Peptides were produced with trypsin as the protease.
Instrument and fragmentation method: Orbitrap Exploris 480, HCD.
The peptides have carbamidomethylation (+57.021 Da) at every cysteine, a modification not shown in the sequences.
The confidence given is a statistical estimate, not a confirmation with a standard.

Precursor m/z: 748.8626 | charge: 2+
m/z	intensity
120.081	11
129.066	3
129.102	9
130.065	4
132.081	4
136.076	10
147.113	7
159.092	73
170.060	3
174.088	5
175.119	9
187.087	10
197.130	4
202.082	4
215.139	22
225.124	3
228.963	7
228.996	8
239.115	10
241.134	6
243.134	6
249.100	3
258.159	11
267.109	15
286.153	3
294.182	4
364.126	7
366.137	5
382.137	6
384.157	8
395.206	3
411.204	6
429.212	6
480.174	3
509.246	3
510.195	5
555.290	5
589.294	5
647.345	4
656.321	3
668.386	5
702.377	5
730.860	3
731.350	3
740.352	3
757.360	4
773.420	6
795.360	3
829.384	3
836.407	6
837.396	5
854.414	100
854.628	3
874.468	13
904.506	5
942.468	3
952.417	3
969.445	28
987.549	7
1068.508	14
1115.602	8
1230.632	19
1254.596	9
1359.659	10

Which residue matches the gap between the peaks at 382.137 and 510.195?
That is a gap of 128.058, so it matches glutamine (Q) (residue mass 128.059).

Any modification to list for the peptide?
Modifications to report: none.

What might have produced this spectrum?
HEDQLTALSTPER (0.90)

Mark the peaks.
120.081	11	n/a
129.066	3	n/a
129.102	9	n/a
130.065	4	n/a
132.081	4	n/a
136.076	10	n/a
147.113	7	n/a
159.092	73	n/a
170.060	3	n/a
174.088	5	n/a
175.119	9	y1
187.087	10	n/a
197.130	4	n/a
202.082	4	n/a
215.139	22	n/a
225.124	3	n/a
228.963	7	n/a
228.996	8	n/a
239.115	10	a2
241.134	6	n/a
243.134	6	n/a
249.100	3	b2-H2O
258.159	11	n/a
267.109	15	b2
286.153	3	y2-H2O
294.182	4	n/a
364.126	7	b3-H2O
366.137	5	n/a
382.137	6	b3
384.157	8	n/a
395.206	3	n/a
411.204	6	n/a
429.212	6	n/a
480.174	3	n/a
509.246	3	n/a
510.195	5	b4
555.290	5	n/a
589.294	5	y5
647.345	4	n/a
656.321	3	n/a
668.386	5	n/a
702.377	5	y6
730.860	3	n/a
731.350	3	n/a
740.352	3	precursor-NH3^2
757.360	4	n/a
773.420	6	y7
795.360	3	b7
829.384	3	n/a
836.407	6	n/a
837.396	5	n/a
854.414	100	n/a
854.628	3	n/a
874.468	13	y8
904.506	5	n/a
942.468	3	n/a
952.417	3	n/a
969.445	28	n/a
987.549	7	y9
1068.508	14	n/a
1115.602	8	y10
1230.632	19	y11
1254.596	9	n/a
1359.659	10	y12